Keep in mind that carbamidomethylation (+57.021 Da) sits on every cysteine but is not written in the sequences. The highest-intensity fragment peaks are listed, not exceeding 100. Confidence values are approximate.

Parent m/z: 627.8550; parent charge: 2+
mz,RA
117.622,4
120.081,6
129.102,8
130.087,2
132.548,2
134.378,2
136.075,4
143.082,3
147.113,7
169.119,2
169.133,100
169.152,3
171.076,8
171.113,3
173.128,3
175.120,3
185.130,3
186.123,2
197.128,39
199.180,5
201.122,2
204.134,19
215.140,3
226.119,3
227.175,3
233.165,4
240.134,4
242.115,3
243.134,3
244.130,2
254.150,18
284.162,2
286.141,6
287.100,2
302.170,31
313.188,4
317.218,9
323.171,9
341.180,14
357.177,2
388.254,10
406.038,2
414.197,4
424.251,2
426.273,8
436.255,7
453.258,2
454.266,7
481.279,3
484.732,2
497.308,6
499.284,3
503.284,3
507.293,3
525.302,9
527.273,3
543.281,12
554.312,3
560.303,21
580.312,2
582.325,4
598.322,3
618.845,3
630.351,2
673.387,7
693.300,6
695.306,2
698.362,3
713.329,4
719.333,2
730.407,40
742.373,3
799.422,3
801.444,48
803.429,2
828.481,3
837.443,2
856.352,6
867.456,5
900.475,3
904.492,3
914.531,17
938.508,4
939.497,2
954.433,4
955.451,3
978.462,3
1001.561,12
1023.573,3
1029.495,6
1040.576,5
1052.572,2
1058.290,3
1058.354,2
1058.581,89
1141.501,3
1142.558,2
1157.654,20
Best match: PVGSLAGIGDALGK
Confidence in the match: confident, 99%
Runners-up: none
Modifications: none; Calculated monoisotopic mass: 1253.6980 Da; Cleavages seen: 13 of 13; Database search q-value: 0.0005; Source protein: Barrier-to-autointegration factor (Banf1, Q9R1T1); Organism: Rattus norvegicus; Precursor neutral mass: 1253.695 Da
Fragment annotation: 129.102 (y1-H2O), 130.087 (y1-NH3), 147.113 (y1), 169.133 (a2), 171.113 (internal GI), 173.128 (internal SL-CO), 185.130 (internal LA), 186.123 (y2-H2O), 197.128 (b2), 201.122 (internal SL), 204.134 (y2), 226.119 (internal VGS-H2O), 244.130 (internal VGS), 254.150 (b3), 286.141 (internal IGD), 313.188 (a4), 317.218 (y3), 323.171 (b4-H2O), 341.180 (b4), 357.177 (internal IGDA), 388.254 (y4), 426.273 (a5), 436.255 (b5-H2O), 454.266 (b5), 497.308 (a6), 503.284 (y5), 507.293 (b6-H2O), 525.302 (b6), 543.281 (y6-NH3), 560.303 (y6), 582.325 (b7), 618.845 (precursor-H2O²⁺), 673.387 (y7), 730.407 (y8), 801.444 (y9), 867.456 (b10), 914.531 (y10), 1001.561 (y11), 1040.576 (y12-H2O), 1058.581 (y12), 1157.654 (y13)

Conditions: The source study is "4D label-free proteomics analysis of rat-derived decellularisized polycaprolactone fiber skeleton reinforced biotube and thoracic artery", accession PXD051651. This sample is of Rattus norvegicus origin. Sample conditions: material: decellularized polycaprolactone fiber reinforced biotube. Protein digestion was performed with trypsin. How were the spectra acquired? On Orbitrap Fusion, using HCD.